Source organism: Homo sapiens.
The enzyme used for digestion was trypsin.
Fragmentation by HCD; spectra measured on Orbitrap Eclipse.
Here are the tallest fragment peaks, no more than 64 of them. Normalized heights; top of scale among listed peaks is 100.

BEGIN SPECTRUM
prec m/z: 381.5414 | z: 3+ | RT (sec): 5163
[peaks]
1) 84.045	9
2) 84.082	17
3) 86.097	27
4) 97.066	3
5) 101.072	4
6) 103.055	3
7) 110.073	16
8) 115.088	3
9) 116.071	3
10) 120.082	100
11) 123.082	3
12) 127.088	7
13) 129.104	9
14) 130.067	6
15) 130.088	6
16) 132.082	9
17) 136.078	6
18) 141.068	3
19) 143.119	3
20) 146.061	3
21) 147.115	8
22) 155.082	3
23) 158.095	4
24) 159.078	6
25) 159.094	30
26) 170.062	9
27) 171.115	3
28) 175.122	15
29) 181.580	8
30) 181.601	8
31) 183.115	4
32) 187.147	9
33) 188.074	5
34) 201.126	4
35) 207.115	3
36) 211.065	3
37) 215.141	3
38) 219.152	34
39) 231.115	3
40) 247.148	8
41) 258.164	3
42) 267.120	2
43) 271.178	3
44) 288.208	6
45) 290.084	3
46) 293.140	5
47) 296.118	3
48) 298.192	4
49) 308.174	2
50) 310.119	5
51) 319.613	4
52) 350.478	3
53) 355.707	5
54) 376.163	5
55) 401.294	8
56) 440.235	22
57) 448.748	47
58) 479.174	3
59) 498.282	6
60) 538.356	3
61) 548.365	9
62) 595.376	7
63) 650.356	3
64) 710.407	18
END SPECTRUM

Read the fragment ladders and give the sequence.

With m/z 381.5414 and charge 3+, the precursor has a neutral mass of 1141.602 Da.

y series read C-terminus first; origin at water plus a proton (19.018):
y1 175.122: +156.104 = R
y2 288.208: +113.086 = L/I
y3 401.294: +113.086 = L/I
y4 538.356: +137.062 = H
y5 595.376: +57.020 = G
y6 710.407: +115.031 = perhaps D
From: last y ion; to: whole peptide (MH+); difference: 432.20 = residues not identified by this step

These steps get as far as [432.20 Da][115.031 Da]GHLLR, leaving the gaps open. Leu and Ile weigh the same, so both are written L.

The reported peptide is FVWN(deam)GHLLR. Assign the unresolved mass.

FVW accounts for the 432.20 gap (calc. 432.216).
N(deam) accounts for the 115.031 gap (calc. 115.027).
Its calculated mass is 1141.603 Da, and the precursor gives 1141.602.

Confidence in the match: almost certain
Peak annotations:
m/z 175.12: y1
m/z 288.21: y2
m/z 401.29: y3
m/z 538.36: y4
m/z 595.38: y5
m/z 298.19: y5 2+
m/z 710.41: y6
m/z 355.71: y6 2+
m/z 448.75: y7 2+
m/z 498.28: y8 2+
m/z 247.15: b2
m/z 158.10: y1-NH3
m/z 271.18: y2-NH3
m/z 440.24: y7-NH3 2+
m/z 219.15: a2
m/z 308.17: int. GHL
m/z 310.12: int. N(deam)GH
m/z 86.10: imm L/I
m/z 110.07: imm H
m/z 120.08: imm F
m/z 159.09: imm W